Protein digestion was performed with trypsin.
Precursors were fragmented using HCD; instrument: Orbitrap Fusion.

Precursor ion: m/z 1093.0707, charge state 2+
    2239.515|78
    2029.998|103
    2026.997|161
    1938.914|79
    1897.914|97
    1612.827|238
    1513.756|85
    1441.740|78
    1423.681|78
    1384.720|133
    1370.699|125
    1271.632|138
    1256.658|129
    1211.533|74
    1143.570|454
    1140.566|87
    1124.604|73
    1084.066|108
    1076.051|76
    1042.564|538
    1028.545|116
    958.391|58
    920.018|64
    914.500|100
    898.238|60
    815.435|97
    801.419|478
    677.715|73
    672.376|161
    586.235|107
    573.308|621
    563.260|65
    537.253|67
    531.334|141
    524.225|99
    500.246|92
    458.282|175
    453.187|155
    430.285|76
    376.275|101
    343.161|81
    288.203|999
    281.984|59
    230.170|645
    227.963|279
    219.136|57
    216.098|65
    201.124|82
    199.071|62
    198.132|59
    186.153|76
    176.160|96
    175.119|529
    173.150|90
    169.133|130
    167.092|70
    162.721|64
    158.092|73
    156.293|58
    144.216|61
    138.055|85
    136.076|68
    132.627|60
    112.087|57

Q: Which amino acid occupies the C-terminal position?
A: It is arginine (R).

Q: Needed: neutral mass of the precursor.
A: 2184.127 Da; that is (m/z − 1.00728) times 2.

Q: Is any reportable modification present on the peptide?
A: Yes, this peptide has a TMT 6/10/11-plex tag on the N-terminus and succinylation on K1.

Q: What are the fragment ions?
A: {"112.087": "imm R-NH3", "158.092": "y1-NH3", "175.119": "y1", "230.170": "cleaved tag", "288.203": "y2", "343.161": "int. IND", "430.285": "a1", "458.282": "b1", "500.246": "y4-NH3", "573.308": "b2", "672.376": "b3", "801.419": "b4", "815.435": "y7", "914.500": "b5", "1028.545": "b6", "1042.564": "y9", "1084.066": "parent-H2O^2", "1140.566": "y10-NH3", "1143.570": "b7", "1256.658": "b8", "1271.632": "y11", "1370.699": "b9", "1384.720": "y12", "1441.740": "b10", "1513.756": "y13", "1612.827": "y14"}

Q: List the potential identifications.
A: [TMT6plex]-K[Succinyl]DVEINDLNAQVNDLR
Estimated confidence: 90%
Not ruled out: -

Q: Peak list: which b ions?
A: b1, b2, b3, b4, b5, b6, b7, b8, b9 and b10.

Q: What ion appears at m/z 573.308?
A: At m/z 573.308: b2, corresponding to the first 2 residues (KD), charge 1+.

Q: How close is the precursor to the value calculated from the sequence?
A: The calculated m/z equals 1093.0685; accordingly, the error equals +2.0 ppm.